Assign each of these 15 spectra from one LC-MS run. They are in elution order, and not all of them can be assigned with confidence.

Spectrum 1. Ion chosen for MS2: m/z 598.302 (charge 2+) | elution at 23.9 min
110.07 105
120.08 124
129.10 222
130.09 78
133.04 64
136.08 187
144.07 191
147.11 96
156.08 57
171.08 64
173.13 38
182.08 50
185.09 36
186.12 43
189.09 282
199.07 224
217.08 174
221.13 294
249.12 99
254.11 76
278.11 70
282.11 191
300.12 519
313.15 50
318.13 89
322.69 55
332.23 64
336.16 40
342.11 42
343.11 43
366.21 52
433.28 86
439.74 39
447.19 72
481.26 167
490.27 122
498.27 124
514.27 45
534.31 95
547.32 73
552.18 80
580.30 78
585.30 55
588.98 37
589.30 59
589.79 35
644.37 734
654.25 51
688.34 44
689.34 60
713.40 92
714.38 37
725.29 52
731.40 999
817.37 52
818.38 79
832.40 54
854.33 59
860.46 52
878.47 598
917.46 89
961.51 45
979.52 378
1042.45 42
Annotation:
* 147.11 = y1
* 332.23 = y3
* 433.28 = y4
* 547.32 = y5
* 644.37 = y6
* 322.69 = y6^2
* 731.40 = y7
* 366.21 = y7^2
* 878.47 = y8
* 439.74 = y8^2
* 979.52 = y9
* 490.27 = y9^2
* 217.08 = b2
* 318.13 = b3
* 129.10 = y1-H2O
* 130.09 = y1-NH3
* 713.40 = y7-H2O
* 714.38 = y7-NH3
* 860.46 = y8-H2O
* 961.51 = y9-H2O
* 481.26 = y9-H2O^2
* 199.07 = b2-H2O
* 300.12 = b3-H2O
* 447.19 = b4-H2O
* 189.09 = a2
* 589.30 = prec-H2O^2
* 589.79 = prec-NH3^2
* 185.09 = internal-SP
* 186.12 = internal-GK
* 221.13 = internal-TF-CO
* 249.12 = internal-TF
* 313.15 = internal-PNT
* 336.16 = internal-TFS
* 498.27 = internal-PNTGK
* 120.08 = immonium F
Match: DTTFSPNTGKK
Estimated confidence: very high
Other possibilities: none in contention
Mods: none
Monoisotopic mass: 1194.5881 Da
Matched intensity: 74%

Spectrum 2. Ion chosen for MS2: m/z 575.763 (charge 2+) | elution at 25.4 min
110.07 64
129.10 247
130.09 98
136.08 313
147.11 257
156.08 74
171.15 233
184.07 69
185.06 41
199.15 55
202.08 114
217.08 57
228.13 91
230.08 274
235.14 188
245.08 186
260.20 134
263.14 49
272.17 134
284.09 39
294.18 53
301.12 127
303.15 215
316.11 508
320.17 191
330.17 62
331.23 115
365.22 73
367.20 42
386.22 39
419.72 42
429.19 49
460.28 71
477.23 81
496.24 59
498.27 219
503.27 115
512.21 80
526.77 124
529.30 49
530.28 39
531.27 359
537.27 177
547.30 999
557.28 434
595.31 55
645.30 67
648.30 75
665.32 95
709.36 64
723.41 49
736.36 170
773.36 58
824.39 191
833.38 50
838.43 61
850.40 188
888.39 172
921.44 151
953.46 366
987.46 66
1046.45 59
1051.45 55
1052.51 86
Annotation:
* 147.11 = y1
* 294.18 = y2
* 365.22 = y3
* 537.27 = y5
* 665.32 = y6
* 736.36 = y7
* 850.40 = y8
* 921.44 = y9
* 230.08 = b2
* 301.12 = b3
* 129.10 = y1-H2O
* 130.09 = y1-NH3
* 648.30 = y6-NH3
* 833.38 = y8-NH3
* 284.09 = b3-NH3
* 202.08 = a2
Match: NDANAQGDAFK
Estimated confidence: very high
Other possibilities: none in contention
Mods: none
Monoisotopic mass: 1149.5051 Da
Matched intensity: 24%

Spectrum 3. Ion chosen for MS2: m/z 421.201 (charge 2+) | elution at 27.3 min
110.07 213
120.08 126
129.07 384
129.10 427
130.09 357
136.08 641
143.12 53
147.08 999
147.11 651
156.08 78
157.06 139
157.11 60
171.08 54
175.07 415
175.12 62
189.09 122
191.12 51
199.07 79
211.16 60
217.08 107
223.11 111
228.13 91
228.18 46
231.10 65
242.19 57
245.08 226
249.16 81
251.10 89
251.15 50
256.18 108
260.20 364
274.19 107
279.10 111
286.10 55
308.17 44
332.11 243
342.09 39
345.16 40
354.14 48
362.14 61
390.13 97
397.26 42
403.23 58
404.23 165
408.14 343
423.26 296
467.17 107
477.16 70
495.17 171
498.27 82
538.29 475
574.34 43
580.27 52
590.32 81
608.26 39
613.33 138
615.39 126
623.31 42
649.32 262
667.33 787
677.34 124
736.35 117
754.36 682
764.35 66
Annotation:
* 147.11 = y1
* 260.20 = y2
* 423.26 = y3
* 538.29 = y4
* 667.33 = y5
* 754.36 = y6
* 175.07 = b2
* 129.10 = y1-H2O
* 130.09 = y1-NH3
* 242.19 = y2-H2O
* 649.32 = y5-H2O
* 736.35 = y6-H2O
* 157.06 = b2-H2O
* 286.10 = b3-H2O
* 147.08 = a2
* 189.09 = internal-SE-CO
* 199.07 = internal-SE-H2O
* 217.08 = internal-SE
* 245.08 = internal-ED
* 251.10 = internal-DY-CO
* 279.10 = internal-DY
* 332.11 = internal-SED
* 390.13 = internal-EDY-H2O
* 408.14 = internal-EDY
* 495.17 = internal-SEDY
* 136.08 = immonium Y
Match: SSEDYIK
Estimated confidence: very high
Other possibilities: none in contention
Mods: none
Monoisotopic mass: 840.3865 Da
Matched intensity: 72%

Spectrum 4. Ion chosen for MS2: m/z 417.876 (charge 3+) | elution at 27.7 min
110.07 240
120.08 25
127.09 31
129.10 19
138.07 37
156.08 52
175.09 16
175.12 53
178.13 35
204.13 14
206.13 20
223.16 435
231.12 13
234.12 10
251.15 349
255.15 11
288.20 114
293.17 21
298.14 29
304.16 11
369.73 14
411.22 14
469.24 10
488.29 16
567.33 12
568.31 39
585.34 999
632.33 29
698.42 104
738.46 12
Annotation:
* 156.08 = y1
* 255.15 = y2
* 469.24 = y4
* 138.07 = y1-H2O
* 110.07 = immonium H
* 120.08 = immonium F
Match: EKHPGSFDVVH
Estimated confidence: moderate
Other possibilities: none in contention

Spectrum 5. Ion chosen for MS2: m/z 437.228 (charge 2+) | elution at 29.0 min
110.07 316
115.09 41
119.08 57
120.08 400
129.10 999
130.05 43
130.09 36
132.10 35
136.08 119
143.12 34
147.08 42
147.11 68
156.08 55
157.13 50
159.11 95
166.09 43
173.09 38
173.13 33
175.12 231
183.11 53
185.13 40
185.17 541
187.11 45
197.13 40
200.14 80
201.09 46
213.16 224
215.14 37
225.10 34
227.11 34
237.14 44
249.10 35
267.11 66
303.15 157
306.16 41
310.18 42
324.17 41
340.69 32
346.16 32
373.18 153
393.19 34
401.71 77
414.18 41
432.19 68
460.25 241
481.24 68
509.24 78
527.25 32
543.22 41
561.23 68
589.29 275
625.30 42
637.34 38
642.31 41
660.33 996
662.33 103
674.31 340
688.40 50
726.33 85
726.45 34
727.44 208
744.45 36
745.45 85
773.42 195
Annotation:
* 166.09 = y1
* 303.15 = y2
* 432.19 = y3
* 561.23 = y4
* 674.31 = y5
* 401.71 = y6^2
* 200.14 = b2
* 414.18 = y3-H2O
* 543.22 = y4-H2O
* 393.19 = y6-NH3^2
* 183.11 = b2-NH3
* 509.24 = internal-LEEH
* 110.07 = immonium H
* 120.08 = immonium F
Match: AKLEEHF
Estimated confidence: very high
Other possibilities: none in contention
Mods: none
Monoisotopic mass: 872.4392 Da
Matched intensity: 23%

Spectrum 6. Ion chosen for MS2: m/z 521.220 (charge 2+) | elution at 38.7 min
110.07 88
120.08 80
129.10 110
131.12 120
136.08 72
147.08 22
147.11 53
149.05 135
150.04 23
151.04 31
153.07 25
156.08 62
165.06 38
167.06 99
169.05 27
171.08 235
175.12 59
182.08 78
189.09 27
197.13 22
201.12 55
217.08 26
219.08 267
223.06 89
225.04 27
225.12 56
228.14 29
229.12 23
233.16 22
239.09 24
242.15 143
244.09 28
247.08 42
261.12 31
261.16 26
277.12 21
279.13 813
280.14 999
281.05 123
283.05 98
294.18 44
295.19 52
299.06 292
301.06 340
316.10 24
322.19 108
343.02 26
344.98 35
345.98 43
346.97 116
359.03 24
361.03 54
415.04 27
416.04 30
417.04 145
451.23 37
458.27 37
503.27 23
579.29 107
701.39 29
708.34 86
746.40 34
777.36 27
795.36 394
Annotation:
* 175.12 = y1
* 322.19 = y2
* 451.23 = y3
* 579.29 = y4
* 708.34 = y5
* 795.36 = y6
* 247.08 = b2
* 777.36 = y6-H2O
* 316.10 = b3-H2O
* 219.08 = a2
* 120.08 = immonium F
Match: DMSEQEFR
Estimated confidence: very high
Other possibilities: none in contention
Mods: none
Monoisotopic mass: 1040.4233 Da
Matched intensity: 19%

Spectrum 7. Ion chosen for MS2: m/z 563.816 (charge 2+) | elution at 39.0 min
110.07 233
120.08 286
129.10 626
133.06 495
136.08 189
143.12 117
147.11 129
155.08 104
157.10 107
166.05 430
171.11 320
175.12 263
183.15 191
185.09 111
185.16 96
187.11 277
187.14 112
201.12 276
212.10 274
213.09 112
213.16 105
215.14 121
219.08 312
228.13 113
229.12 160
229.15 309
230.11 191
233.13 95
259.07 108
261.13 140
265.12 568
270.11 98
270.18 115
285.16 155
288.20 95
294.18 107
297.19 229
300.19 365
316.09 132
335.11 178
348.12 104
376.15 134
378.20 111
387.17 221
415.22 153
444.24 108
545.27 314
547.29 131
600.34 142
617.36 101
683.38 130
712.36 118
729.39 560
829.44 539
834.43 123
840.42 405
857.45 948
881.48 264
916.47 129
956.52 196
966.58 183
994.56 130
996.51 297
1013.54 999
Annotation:
* 133.06 = y1
* 444.24 = y4
* 600.34 = y5
* 729.39 = y6
* 857.45 = y7
* 956.52 = y8
* 1013.54 = y9
* 171.11 = b2
* 270.18 = b3
* 683.38 = b6
* 881.48 = b8
* 994.56 = b9
* 228.13 = y2-H2O
* 229.12 = y2-NH3
* 712.36 = y6-NH3
* 840.42 = y7-NH3
* 996.51 = y9-NH3
* 143.12 = a2
* 966.58 = a9
Match: IGVQERPTIN
Estimated confidence: very high
Other possibilities: none in contention
Mods: none
Monoisotopic mass: 1125.6142 Da
Matched intensity: 39%

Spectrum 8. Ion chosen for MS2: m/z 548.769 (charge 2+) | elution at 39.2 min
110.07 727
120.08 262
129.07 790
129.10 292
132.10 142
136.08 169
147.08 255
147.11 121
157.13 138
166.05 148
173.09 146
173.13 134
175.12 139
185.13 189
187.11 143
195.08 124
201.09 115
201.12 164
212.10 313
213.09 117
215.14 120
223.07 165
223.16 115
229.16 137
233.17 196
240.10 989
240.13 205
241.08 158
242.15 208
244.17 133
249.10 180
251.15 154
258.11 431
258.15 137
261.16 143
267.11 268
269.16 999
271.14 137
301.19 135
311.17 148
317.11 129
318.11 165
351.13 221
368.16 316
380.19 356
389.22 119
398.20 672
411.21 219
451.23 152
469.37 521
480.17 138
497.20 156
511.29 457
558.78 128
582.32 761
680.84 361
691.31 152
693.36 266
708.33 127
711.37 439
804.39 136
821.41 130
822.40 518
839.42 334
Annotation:
* 132.10 = y1
* 269.16 = y2
* 398.20 = y3
* 511.29 = y4
* 582.32 = y5
* 711.37 = y6
* 839.42 = y7
* 258.11 = b2
* 251.15 = y2-H2O
* 380.19 = y3-H2O
* 693.36 = y6-H2O
* 821.41 = y7-H2O
* 822.40 = y7-NH3
* 411.21 = y7-H2O^2
* 240.10 = b2-H2O
* 241.08 = b2-NH3
* 368.16 = b3-H2O
* 497.20 = b4-H2O
* 157.13 = internal-AI-CO
* 173.09 = internal-EA-CO
* 185.13 = internal-AI
* 201.09 = internal-EA
* 249.10 = internal-EH-H2O
* 267.11 = internal-EH
* 451.23 = internal-AIEH
* 110.07 = immonium H
Match: EQQEAIEHI
Estimated confidence: very high
Other possibilities: none in contention
Mods: none
Monoisotopic mass: 1095.5197 Da
Matched intensity: 56%

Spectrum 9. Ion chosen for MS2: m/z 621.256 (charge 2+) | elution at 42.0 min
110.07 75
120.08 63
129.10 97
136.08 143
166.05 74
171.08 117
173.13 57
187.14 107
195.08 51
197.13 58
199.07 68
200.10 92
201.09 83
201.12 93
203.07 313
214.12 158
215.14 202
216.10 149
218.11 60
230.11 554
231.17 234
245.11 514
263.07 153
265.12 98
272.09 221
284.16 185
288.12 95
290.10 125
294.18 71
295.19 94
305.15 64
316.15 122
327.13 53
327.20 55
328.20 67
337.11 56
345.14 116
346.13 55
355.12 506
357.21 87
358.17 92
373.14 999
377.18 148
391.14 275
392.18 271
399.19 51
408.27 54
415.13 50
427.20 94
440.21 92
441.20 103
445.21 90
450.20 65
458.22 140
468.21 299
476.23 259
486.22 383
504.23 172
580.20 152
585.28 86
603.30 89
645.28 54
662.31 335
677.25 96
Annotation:
* 218.11 = y2
* 305.15 = y3
* 468.21 = y4
* 662.31 = y6
* 263.07 = b2
* 580.20 = b5
* 677.25 = b6
* 200.10 = y2-H2O
* 201.09 = y2-NH3
* 288.12 = y3-NH3
* 450.20 = y4-H2O
* 645.28 = y6-NH3
* 199.07 = b2-CH4SO
* 136.08 = immonium Y
Match: M[+15.9949]DSTEPPYSQA
Estimated confidence: very high
Other possibilities: none in contention
Mods: oxidation on M1
Monoisotopic mass: 1240.4918 Da
Matched intensity: 18%

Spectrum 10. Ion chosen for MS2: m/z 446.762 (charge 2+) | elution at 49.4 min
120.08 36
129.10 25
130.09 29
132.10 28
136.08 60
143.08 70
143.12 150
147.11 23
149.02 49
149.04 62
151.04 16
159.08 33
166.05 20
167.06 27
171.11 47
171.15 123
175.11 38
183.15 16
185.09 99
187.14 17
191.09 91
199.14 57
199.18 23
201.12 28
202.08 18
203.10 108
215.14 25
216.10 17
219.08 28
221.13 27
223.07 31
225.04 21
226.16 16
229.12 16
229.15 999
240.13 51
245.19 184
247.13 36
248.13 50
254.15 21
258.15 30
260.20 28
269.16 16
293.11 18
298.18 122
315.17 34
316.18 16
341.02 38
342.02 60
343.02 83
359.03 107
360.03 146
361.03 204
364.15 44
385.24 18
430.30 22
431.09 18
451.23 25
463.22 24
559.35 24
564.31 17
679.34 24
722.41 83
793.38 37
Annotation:
* 147.11 = y1
* 260.20 = y2
* 430.30 = y4
* 559.35 = y5
* 722.41 = y6
* 171.11 = b2
* 463.22 = b4
* 129.10 = y1-H2O
* 130.09 = y1-NH3
* 143.12 = a2
* 136.08 = immonium Y
Match: AVYEAVLK
Estimated confidence: moderate
Other possibilities: none in contention

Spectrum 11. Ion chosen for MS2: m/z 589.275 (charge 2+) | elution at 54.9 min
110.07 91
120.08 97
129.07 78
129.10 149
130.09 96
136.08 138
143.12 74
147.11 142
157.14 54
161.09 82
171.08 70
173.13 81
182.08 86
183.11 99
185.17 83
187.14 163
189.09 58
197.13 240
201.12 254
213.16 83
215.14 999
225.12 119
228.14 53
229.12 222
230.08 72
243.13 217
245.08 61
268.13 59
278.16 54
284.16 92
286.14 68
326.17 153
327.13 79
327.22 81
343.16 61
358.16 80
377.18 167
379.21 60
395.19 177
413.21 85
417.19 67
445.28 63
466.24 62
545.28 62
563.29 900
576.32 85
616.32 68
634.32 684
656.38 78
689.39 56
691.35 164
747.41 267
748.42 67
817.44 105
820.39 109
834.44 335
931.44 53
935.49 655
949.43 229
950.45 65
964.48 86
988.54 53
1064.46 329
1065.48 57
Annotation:
* 147.11 = y1
* 445.28 = y4
* 576.32 = y5
* 691.35 = y6
* 820.39 = y7
* 949.43 = y8
* 1064.46 = y9
* 229.12 = b2
* 358.16 = b3
* 129.10 = y1-H2O
* 130.09 = y1-NH3
* 201.12 = a2
Match: LDEEDMNALK
Estimated confidence: very high
Other possibilities: none in contention
Mods: none
Monoisotopic mass: 1176.5333 Da
Matched intensity: 19%

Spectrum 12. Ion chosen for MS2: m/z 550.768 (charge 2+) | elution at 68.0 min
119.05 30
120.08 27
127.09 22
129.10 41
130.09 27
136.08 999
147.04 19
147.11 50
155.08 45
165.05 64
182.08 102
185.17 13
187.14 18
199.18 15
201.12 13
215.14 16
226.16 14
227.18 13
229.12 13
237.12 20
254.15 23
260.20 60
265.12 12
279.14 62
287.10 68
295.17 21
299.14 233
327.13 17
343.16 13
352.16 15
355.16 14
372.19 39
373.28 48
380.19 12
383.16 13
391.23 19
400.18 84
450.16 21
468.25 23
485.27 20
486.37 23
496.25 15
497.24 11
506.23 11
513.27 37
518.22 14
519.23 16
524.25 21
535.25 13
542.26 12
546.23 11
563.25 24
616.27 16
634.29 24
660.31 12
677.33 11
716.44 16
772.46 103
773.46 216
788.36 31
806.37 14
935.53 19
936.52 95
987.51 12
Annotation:
* 182.08 = y1
* 295.17 = y2
* 265.12 = b2
* 506.23 = b5
* 563.25 = b6
* 634.29 = b7
* 806.37 = b9
* 616.27 = b7-H2O
* 788.36 = b9-H2O
* 237.12 = a2
* 127.09 = internal-GP-CO
* 155.08 = internal-GP
* 187.14 = internal-TI-CO
* 215.14 = internal-TI
* 343.16 = internal-TSGP
* 136.08 = immonium Y
Match: YTSGPGAATIY
Estimated confidence: high
Other possibilities: none in contention
Mods: none
Monoisotopic mass: 1099.5186 Da
Matched intensity: 44%

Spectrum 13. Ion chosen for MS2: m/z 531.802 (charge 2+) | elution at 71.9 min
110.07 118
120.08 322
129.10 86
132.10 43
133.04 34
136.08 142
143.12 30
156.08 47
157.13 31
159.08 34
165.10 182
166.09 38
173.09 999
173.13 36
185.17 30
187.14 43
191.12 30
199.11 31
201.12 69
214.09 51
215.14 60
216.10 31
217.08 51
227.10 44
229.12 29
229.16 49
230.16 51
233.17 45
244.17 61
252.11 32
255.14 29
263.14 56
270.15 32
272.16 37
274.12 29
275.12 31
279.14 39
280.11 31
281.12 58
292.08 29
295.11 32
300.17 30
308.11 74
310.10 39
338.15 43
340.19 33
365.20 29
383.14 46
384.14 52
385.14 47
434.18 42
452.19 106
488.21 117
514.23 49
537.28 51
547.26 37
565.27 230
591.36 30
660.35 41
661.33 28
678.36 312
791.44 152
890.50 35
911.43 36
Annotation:
* 173.09 = y2
* 272.16 = y3
* 338.15 = b3
* 452.19 = b4
* 565.27 = b5
* 678.36 = b6
* 791.44 = b7
* 890.50 = b8
* 434.18 = b4-H2O
* 547.26 = b5-H2O
* 660.35 = b6-H2O
* 661.33 = b6-NH3
* 537.28 = a5
* 252.11 = internal-HN
* 110.07 = immonium H
Match: EAHNIIIVPG
Estimated confidence: very high
Other possibilities: none in contention
Mods: none
Monoisotopic mass: 1061.5869 Da
Matched intensity: 46%

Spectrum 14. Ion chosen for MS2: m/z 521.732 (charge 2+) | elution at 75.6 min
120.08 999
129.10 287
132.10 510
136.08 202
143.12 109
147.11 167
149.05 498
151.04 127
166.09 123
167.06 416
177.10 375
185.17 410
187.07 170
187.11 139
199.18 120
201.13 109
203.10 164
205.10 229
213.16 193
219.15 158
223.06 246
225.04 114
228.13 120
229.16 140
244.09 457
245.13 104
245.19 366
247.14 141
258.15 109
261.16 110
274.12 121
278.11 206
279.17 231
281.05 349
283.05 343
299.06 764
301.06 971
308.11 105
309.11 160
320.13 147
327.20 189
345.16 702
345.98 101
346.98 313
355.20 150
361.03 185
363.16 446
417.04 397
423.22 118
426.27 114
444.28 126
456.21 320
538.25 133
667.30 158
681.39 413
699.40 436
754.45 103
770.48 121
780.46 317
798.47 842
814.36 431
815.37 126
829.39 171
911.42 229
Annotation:
* 147.11 = y1
* 423.22 = y3
* 538.25 = y4
* 667.30 = y5
* 814.36 = y6
* 911.42 = y7
* 456.21 = y7^2
* 129.10 = y1-H2O
* 258.15 = y2-H2O
* 120.08 = immonium F
Match: MPFEDFEK
Estimated confidence: high
Other possibilities: none in contention
Mods: none
Monoisotopic mass: 1041.4477 Da
Matched intensity: 17%

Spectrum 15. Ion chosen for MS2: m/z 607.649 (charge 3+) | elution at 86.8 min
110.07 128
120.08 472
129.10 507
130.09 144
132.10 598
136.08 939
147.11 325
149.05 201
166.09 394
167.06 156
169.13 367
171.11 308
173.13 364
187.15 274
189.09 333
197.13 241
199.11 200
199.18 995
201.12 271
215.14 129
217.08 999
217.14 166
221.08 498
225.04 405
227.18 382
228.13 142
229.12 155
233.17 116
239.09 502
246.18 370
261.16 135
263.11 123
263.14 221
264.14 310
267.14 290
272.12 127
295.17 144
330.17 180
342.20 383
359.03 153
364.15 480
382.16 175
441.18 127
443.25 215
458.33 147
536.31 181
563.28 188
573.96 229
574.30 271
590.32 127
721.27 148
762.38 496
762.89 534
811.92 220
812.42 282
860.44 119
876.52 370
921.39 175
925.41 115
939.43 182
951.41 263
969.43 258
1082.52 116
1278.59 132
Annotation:
* 147.11 = y1
* 246.18 = y2
* 173.13 = y3^2
* 458.33 = y4
* 876.52 = y8
* 762.38 = y14^2
* 811.92 = y15^2
* 860.44 = y16^2
* 573.96 = y16^3
* 199.11 = b2
* 129.10 = y1-H2O
* 130.09 = y1-NH3
* 171.11 = a2
* 120.08 = immonium F
* 574.30 = y16^3 M+1
* 762.89 = y14^2 M+1
* 812.42 = y15^2 M+1
Match: TPVSSDDDKGFVDLVVK
Estimated confidence: very high
Other possibilities: none in contention
Mods: none
Monoisotopic mass: 1819.9204 Da
Matched intensity: 29%

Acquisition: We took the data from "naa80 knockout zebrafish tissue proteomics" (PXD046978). The sample originates from Danio rerio. Zebrafish carrying CRISPR knockout alleles of naa80, the actin N-terminal acetyltransferase, were used to test whether Naa80 acetylates actins in vivo. Skeletal muscle, heart and gut from wild-type, heterozygous and homozygous (two allele) adult fish were analysed by shotgun proteomics to read actin N-terminal acetylation status. Sample conditions: material: gut; genotype: wild type. Proteins were subjected to digestion with trypsin. The fragmentation method was HCD, and the measurements were made on Orbitrap Exploris 480.